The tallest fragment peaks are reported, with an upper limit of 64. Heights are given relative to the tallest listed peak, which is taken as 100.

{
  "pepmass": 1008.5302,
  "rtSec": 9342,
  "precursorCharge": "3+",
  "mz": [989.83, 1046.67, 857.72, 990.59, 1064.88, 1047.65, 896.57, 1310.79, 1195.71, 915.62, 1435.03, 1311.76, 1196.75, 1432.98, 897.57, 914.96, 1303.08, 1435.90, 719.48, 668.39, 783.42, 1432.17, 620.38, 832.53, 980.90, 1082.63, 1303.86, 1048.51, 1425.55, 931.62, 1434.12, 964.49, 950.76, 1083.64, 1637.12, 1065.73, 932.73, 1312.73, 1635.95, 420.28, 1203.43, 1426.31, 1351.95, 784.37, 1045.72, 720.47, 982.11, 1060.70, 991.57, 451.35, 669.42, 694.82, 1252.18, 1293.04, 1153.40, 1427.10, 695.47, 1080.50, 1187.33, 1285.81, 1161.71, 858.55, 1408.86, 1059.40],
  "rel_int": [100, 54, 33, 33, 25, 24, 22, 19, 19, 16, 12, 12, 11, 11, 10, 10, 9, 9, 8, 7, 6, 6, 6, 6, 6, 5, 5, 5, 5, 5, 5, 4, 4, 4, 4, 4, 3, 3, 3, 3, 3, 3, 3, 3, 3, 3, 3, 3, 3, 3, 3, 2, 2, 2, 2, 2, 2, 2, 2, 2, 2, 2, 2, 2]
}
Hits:
* (+304.21)-DAEVIVDWRPLDDALDSSSILYAR [0.99]
Molecular formula: C128[13C]7H212N32[15N]2O44
Monoisotopic mass: 3022.5572 Da
Backbone bonds with an ion: 12 of 23
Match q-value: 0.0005
From protein: TBC1 domain family member 15 (TBC1D15, Q8TC07)
Protein positions: 44-67
Taxon: Homo sapiens
Stretches of unproven order: A2-E3, W8-R9, P10-D12, L15-D16, S17-A23
Peak assignments: [(896.57, "y8"), (1195.71, "y11"), (1310.79, "y12"), (1635.95, "y15"), (989.83, "y17++"), (1153.40, "y20++"), (1303.08, "y23++"), (420.28, "b1"), (620.38, "b3"), (719.48, "b4"), (832.53, "b5"), (931.62, "b6"), (1046.67, "b7"), (857.72, "b12++"), (914.96, "b13++"), (950.76, "b14++"), (1064.88, "b16++"), (1425.55, "b23++"), (720.47, "b4 13C"), (897.57, "y8 13C"), (932.73, "b6 13C"), (1047.65, "b7 13C"), (1196.75, "y11 13C"), (1311.76, "y12 13C"), (1637.12, "y15 13C")]

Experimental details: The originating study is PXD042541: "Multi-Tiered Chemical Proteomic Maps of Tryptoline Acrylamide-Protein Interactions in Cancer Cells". The biological source of the sample is Homo sapiens. Experimental condition: strain: Ramos; material: cells. Protein cleavage by trypsin. Ions fragmented via CID. The fragment scans are low resolution (about ±0.5 m/z).